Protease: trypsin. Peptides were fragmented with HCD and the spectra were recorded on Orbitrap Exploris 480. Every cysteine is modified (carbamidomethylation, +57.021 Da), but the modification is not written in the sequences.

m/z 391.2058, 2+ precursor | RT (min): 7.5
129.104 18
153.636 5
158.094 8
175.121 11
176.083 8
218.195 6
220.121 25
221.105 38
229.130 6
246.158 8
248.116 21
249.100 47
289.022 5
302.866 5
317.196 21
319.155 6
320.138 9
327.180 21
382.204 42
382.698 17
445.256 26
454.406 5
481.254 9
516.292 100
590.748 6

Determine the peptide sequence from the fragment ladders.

Precursor (2+) at m/z 391.2058: neutral mass 780.397 Da.

y series | from C-terminus | start H2O + H+ (19.018):
y1 175.121: +156.103 = R
y2 246.158: +71.037 = A
y3 317.196: +71.038 = A
y4 445.256: +128.060 = Q
y5 516.292: +71.036 = A
Spacing between the final y ion and MH+: 265.11 = a gap that may be H + Q (this step gives no order)

These singly charged ions give only part of the sequence: {265.11}AQAAR.

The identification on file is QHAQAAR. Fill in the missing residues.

- QH: calculated 265.117, observed 265.11
Its calculated mass is 780.399 Da, and the precursor gives 780.397.

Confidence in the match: confident
Peak assignments: {"y1-NH3": 158.094, "y1": 175.121, "y2-NH3": 229.130, "y2": 246.158, "b2-H2O": 248.116, "b2-NH3": 249.100, "y3": 317.196, "b3-H2O": 319.155, "b3-NH3": 320.138, "y6²⁺": 327.180, "prec-H2O²⁺": 382.204, "prec-NH3²⁺": 382.698, "y4": 445.256, "y5": 516.292}